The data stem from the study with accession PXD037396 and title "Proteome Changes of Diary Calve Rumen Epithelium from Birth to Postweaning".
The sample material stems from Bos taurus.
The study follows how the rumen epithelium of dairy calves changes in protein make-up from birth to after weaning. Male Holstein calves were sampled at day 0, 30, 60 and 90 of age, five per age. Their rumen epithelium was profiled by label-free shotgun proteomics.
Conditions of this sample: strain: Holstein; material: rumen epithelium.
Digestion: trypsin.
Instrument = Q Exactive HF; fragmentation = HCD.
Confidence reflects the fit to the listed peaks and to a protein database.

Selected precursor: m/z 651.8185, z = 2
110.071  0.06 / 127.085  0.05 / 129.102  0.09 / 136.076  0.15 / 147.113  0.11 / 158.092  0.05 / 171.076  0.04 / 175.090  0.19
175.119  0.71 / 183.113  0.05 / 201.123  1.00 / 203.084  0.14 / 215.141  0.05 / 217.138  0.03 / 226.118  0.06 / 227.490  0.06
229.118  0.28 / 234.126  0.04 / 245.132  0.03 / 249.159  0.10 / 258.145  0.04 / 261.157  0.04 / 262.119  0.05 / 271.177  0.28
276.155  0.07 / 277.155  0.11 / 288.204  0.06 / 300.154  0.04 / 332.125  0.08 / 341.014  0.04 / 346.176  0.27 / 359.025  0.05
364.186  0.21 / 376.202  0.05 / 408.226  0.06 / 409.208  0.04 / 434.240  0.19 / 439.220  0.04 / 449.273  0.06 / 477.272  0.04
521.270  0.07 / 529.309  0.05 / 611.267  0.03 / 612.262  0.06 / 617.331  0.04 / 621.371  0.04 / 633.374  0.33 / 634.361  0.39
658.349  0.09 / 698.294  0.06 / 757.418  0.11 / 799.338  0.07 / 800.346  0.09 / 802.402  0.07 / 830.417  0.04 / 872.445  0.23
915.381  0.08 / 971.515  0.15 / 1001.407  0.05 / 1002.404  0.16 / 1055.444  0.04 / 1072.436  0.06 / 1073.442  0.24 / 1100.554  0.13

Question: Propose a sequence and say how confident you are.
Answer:
1. AMEVDVEERPK (prob. 0.99)

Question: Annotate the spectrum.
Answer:
129.102	y1-H2O
147.113	y1
175.090	a2
203.084	b2
332.125	b3
529.309	y4
658.349	y5
757.418	y6
872.445	y7
971.515	y8
1100.554	y9
Probable second peptide in the scan: DIASDTSGDYEK (2+), giving b2 229.118, y2 276.155, b3 300.154, y3 439.220, y5 611.267, y6 698.294, y9 1001.407, y10 1072.436